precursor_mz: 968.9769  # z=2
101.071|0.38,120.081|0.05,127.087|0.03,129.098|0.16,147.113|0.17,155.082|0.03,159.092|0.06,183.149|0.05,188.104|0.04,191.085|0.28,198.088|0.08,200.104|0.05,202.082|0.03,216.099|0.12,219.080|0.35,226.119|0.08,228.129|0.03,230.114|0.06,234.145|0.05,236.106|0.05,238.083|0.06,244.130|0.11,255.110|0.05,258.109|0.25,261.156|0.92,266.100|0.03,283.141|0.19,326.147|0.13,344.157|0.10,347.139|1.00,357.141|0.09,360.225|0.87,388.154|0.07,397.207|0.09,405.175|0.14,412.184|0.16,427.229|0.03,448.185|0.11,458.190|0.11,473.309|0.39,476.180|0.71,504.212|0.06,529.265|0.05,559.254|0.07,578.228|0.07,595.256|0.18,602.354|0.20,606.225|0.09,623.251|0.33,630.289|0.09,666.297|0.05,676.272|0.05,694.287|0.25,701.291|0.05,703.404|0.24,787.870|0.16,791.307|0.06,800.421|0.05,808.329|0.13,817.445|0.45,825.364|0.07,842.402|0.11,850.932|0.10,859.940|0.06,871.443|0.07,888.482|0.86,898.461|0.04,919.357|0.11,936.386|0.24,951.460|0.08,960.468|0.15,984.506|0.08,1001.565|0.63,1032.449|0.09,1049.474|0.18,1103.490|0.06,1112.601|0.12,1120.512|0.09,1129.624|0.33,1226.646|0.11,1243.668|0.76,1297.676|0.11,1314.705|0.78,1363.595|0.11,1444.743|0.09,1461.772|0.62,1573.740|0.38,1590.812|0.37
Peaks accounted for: 147.11 = y1 +K | 261.16 = y2 +N | 360.23 = y3 +V | 473.31 = y4 +I | 602.35 = y5 +E | 703.40 = y6 +T | 817.45 = y7 +N | 888.48 = y8 +A | 1001.57 = y9 +L | 1129.62 = y10 +Q | 1243.67 = y11 +N | 1314.71 = y12 +A | 1461.77 = y13 +F | 1590.81 = y14 +E | 859.94 = y15^2 +Q | 219.08 = b2 +M[Oxidation]A | 347.14 = b3 +Q | 476.18 = b4 +E | 623.25 = b5 +F | 694.29 = b6 +A | 808.33 = b7 +N | 936.39 = b8 +Q | 1049.47 = b9 +L | 1120.51 = b10 +A | 244.13 = y2-NH3 | 800.42 = y7-NH3 | 1112.60 = y10-NH3 | 1226.65 = y11-NH3 | 1297.68 = y12-NH3 | 1444.74 = y13-NH3 | 850.93 = y15-H2O^2 | 155.08 = b2-CH4SO | 283.14 = b3-CH4SO | 412.18 = b4-CH4SO | 559.25 = b5-CH4SO | 606.23 = b5-NH3 | 630.29 = b6-CH4SO | 676.27 = b6-H2O | 791.31 = b7-NH3 | 919.36 = b8-NH3 | 1032.45 = b9-NH3 | 1103.49 = b10-NH3 | 191.09 = a2 | 448.19 = a4 | 595.26 = a5 | 666.30 = a6 | 960.47 = precursor-NH3^2 | 188.10 = int. NT-CO | 198.09 = int. NT-H2O | 200.10 = int. AQ | 216.10 = int. NT | 230.11 = int. QE-CO | 258.11 = int. QE | 405.18 = int. QEF | 427.23 = int. ANQL | 101.07 = Q immonium | 120.08 = F immonium
Match: M[Oxidation]AQEFANQLANTEIVNK (0.99)
Elemental formula: C82H133N23O29S; Theoretical neutral mass: 1935.9360 Da; Intensity explained: 85%; Bonds covered: 15 of 16; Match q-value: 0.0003; Protein: Uncharacterized protein (PSON_ATCC_30995.1.T0880154, A0A8S1PVU4); Location: 308-324; Stretches of unproven order: M1-A2

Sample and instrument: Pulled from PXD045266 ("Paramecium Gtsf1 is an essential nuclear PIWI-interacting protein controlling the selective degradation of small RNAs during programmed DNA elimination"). The sample under study is from Paramecium triaurelia. Sample conditions: strain: 51; material: whole cells; time: about 1.5 h before onset of autogamy; extract: anti-FLAG immunoprecipitation. The sample was digested using trypsin. Instrument for these spectra: LTQ Orbitrap Elite.